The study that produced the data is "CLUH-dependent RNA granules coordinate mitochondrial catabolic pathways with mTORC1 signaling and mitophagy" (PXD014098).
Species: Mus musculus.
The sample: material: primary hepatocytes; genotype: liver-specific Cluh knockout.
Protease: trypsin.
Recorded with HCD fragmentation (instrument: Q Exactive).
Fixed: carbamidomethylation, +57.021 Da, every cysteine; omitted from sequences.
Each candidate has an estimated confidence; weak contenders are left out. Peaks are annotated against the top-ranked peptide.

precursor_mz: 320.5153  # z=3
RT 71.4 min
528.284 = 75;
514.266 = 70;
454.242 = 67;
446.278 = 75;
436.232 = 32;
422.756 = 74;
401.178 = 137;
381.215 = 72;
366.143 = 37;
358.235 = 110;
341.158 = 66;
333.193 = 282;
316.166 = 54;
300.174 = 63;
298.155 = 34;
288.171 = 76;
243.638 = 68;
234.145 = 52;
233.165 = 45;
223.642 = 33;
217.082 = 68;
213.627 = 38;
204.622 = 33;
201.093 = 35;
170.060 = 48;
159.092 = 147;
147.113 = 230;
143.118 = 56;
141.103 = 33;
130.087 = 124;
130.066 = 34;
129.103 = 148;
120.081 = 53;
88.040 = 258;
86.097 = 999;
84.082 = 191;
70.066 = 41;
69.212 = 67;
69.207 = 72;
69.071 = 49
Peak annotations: y1 147.113, y2 333.193, y3 446.278, y3^2+ 223.642, y5^2+ 358.235, y6^2+ 422.756, b3 401.178, b3^2+ 201.093, b4 514.266, y1-H2O 129.103, y1-NH3 130.087, y2-NH3 316.166, a1 88.040, a2 217.082, int(LW) 300.174, immonium K-NH3 84.082, immonium L/I 86.097, immonium W 159.092
Candidates, best first:
#1 DERILWK 0.99
PTMs: none; Elemental formula: C44H70N12O12; Calculated mass: 958.5236 Da; Precursor mass error: +0.5 ppm; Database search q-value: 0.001; Source protein: Translocon-associated protein subunit gamma (Ssr3, Q9DCF9); Stretches of unproven order: none